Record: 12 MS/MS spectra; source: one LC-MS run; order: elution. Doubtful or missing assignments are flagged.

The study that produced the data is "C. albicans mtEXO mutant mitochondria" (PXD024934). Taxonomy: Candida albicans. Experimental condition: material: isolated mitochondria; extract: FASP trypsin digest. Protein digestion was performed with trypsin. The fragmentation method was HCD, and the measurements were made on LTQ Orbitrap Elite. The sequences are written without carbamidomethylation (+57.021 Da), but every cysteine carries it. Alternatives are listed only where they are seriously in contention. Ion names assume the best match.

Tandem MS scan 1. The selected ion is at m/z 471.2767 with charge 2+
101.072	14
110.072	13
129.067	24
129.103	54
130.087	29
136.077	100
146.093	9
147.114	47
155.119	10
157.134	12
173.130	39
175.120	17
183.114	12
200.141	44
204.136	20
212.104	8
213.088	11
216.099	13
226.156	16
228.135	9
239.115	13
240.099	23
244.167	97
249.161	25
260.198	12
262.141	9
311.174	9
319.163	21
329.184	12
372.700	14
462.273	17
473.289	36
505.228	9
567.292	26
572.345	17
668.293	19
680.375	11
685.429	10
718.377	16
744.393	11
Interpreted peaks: {"147.11": "y1", "244.17": "y2", "572.35": "y5", "685.43": "y6", "129.10": "y1-H2O", "130.09": "y1-NH3", "226.16": "y2-H2O", "239.12": "b2-H2O", "240.10": "b2-NH3", "567.29": "b5-H2O", "680.38": "b6-H2O", "101.07": "a1", "462.27": "precursor-H2O++", "311.17": "ITN-H2O internal", "329.18": "ITN internal"}
Rank 1: QQITNIPK
Match confidence: 90%
Next best: none

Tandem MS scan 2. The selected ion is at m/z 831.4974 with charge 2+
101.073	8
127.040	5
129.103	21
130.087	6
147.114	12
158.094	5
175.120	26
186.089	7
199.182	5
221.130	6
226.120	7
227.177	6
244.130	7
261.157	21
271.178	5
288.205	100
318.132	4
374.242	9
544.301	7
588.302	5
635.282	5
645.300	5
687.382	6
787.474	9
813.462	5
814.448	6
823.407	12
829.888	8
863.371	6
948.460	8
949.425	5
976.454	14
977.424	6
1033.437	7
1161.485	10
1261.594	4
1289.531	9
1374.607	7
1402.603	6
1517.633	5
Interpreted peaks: none made
Rank 1: unidentified

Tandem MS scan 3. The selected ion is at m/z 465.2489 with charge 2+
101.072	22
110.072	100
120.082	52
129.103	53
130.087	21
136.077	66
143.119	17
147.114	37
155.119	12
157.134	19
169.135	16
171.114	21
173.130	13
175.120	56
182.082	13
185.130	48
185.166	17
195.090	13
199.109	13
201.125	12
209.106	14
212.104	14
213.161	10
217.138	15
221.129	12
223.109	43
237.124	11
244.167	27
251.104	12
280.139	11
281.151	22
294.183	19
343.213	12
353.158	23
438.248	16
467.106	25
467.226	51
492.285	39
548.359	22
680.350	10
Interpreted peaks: {"175.12": "y1", "548.36": "y4", "343.21": "y5++", "110.07": "Imm-H", "120.08": "Imm-F"}
Rank 1: DEHFIIR
Match confidence: 55%
Next best: none

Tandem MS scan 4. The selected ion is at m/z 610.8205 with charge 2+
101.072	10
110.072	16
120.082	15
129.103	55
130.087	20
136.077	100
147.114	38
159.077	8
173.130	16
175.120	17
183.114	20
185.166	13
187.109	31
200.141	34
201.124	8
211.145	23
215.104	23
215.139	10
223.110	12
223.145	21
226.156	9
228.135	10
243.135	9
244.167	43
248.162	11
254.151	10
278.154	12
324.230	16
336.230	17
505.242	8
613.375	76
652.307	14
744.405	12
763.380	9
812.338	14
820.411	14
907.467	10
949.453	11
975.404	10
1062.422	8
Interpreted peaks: none made
Rank 1: none found

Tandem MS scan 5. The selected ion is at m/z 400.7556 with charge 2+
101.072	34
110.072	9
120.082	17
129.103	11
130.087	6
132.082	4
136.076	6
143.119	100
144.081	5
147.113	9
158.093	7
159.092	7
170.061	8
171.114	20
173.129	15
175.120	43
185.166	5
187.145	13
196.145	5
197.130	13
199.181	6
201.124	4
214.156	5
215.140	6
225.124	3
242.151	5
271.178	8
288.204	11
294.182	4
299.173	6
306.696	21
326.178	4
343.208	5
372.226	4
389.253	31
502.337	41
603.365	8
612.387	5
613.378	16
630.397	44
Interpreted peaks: {"175.12": "y1", "288.20": "y2", "389.25": "y3", "502.34": "y4", "630.40": "y5", "171.11": "b2", "299.17": "b3", "158.09": "y1-NH3", "372.23": "y3-NH3", "612.39": "y5-H2O", "306.70": "y5-H2O++", "143.12": "a2", "271.18": "a3", "187.15": "LT-CO internal", "197.13": "LT-H2O internal", "214.16": "LQ-CO internal", "215.14": "LT internal", "242.15": "LQ internal", "101.07": "Imm-Q"}
Rank 1: GLQLTIR
Match confidence: 85%
Next best: none

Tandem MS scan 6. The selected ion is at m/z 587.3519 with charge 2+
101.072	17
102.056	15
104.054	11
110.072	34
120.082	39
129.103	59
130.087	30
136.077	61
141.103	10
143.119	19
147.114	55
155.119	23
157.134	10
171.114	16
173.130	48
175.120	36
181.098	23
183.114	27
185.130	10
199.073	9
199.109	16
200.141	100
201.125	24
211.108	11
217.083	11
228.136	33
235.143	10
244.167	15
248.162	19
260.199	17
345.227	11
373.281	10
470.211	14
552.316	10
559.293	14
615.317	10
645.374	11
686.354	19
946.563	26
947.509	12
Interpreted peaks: {"147.11": "y1", "260.20": "y2", "373.28": "y3", "946.56": "y9", "228.14": "b2", "129.10": "y1-H2O", "130.09": "y1-NH3", "211.11": "b2-NH3", "200.14": "a2"}
Rank 1: NLSTNSALIIK
Match confidence: 65%
Next best: none

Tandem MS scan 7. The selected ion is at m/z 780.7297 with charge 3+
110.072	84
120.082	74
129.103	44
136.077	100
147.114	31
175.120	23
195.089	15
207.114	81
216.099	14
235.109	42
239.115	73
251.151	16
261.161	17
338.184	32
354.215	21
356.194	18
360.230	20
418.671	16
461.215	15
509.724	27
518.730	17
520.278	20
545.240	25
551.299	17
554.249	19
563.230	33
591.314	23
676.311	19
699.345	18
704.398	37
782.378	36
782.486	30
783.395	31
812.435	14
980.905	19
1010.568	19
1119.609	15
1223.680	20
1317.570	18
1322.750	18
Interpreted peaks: none made
Rank 1: no peptide assigned

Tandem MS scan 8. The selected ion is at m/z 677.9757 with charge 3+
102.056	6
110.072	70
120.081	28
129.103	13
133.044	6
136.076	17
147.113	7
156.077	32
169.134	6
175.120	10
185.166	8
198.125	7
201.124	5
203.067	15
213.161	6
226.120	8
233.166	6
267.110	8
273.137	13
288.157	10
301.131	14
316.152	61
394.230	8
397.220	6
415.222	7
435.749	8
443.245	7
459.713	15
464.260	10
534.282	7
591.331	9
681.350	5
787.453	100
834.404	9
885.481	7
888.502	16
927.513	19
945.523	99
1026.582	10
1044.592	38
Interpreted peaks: none made
Rank 1: unknown

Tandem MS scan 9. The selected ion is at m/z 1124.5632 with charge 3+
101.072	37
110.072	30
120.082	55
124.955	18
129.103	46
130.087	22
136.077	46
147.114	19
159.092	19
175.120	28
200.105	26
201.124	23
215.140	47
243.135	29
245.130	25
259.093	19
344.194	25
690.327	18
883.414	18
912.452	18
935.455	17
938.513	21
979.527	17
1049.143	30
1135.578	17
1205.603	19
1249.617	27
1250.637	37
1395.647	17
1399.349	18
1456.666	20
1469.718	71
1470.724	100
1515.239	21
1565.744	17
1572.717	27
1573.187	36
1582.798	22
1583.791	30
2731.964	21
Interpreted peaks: none made
Rank 1: no reliable match

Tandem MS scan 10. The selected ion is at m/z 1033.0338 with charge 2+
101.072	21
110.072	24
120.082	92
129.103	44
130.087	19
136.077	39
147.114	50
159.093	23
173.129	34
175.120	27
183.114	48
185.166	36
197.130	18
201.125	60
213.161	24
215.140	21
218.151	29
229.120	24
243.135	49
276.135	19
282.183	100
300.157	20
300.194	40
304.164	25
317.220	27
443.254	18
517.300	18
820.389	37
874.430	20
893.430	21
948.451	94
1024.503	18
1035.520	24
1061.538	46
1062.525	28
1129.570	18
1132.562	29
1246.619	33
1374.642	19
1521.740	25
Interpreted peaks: {"175.12": "y1", "304.16": "y2", "874.43": "y8", "1129.57": "y11", "1061.54": "b10-NH3", "1024.50": "precursor-NH3++", "120.08": "Imm-F", "136.08": "Imm-Y"}
Rank 1: FDVALNYIAAIAGDLVDER
Match confidence: 25%
Next best: none

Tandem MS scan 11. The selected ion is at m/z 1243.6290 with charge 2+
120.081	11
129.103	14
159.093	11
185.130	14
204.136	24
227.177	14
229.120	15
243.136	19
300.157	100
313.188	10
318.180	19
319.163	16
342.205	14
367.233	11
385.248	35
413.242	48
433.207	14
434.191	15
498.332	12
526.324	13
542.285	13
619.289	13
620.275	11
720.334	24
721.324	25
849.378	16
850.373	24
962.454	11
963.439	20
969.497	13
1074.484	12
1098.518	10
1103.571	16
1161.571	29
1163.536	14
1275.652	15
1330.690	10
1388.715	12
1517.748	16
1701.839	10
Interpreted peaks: none made
Rank 1: unidentified
Seems to contain ions of: LADLIEENAELLAQIETWDNGK, charge 2, m/z 1243.13; its peaks: b2 185.13, y2 204.14, b3 300.16, y3 318.18, b4 413.24, y4 433.21, b5 526.32, y6 720.33, y7 849.38, y8 962.45, y15 1701.84

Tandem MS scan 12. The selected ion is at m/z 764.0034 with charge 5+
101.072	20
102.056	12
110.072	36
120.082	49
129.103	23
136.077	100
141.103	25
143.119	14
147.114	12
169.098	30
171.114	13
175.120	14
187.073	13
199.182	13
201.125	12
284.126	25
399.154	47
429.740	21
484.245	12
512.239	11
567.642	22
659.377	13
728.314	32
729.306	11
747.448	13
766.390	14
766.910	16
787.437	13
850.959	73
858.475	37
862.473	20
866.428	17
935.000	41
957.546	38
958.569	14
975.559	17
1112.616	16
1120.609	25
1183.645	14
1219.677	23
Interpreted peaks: none made
Rank 1: unidentified